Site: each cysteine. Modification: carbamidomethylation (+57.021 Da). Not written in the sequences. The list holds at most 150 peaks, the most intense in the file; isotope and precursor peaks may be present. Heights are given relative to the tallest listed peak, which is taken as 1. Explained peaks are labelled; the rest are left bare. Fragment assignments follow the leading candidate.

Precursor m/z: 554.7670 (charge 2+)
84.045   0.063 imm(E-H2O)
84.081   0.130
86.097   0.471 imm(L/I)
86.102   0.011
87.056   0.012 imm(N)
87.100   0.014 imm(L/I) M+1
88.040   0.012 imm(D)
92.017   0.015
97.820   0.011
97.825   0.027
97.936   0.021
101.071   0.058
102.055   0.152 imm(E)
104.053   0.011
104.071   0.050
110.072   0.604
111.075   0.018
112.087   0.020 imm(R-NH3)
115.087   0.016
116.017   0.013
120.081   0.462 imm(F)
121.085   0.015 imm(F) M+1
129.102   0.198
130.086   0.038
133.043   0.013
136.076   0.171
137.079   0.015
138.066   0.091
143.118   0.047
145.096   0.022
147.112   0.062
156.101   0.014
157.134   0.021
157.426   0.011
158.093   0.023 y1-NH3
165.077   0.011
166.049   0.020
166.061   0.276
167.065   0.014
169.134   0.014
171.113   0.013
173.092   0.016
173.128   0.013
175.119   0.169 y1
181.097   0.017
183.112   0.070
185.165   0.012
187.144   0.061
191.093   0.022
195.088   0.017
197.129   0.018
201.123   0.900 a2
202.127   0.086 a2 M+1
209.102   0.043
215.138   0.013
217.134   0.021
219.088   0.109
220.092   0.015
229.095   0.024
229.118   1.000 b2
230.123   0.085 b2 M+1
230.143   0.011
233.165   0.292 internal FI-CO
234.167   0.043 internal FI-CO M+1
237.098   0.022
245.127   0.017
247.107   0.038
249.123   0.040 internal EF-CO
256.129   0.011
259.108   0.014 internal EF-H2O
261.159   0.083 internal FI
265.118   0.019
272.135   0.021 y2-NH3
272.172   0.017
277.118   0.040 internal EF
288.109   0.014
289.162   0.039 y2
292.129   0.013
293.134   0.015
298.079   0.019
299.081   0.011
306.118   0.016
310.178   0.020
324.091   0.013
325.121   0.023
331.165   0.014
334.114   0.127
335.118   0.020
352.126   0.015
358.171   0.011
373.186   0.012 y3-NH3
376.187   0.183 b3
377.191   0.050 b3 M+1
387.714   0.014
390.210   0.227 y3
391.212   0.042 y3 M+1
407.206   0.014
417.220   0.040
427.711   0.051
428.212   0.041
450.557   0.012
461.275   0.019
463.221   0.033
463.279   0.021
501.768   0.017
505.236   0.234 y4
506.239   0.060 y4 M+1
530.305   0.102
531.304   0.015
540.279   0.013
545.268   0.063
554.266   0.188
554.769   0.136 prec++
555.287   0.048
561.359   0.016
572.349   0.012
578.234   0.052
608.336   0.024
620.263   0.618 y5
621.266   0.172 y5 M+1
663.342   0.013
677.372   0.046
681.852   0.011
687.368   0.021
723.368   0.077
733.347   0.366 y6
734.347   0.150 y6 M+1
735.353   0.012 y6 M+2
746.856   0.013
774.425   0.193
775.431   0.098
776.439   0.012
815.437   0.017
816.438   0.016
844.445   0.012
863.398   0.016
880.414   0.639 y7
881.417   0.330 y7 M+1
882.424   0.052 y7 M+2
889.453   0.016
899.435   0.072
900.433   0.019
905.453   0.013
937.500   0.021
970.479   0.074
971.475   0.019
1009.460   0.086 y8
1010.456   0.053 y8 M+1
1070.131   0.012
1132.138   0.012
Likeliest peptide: VEFIDDTNR - 99%
PTMs: none; Monoisotopic mass: 1107.5197 Da; Cleavages seen: 8 of 8; Protein match: Small ribosomal subunit protein eS28 (NEMVEDRAFT_v1g149719, A7T856); Position in protein: 19-27; Precursor neutral mass: 1107.519 Da

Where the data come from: The biological material was derived from Nematostella vectensis. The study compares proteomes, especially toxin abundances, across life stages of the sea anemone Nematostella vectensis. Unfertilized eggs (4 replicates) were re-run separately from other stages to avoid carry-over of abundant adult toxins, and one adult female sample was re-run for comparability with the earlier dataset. Digestion of the proteins employed trypsin. For these measurements the instrument was Q Exactive and fragmentation was done by HCD.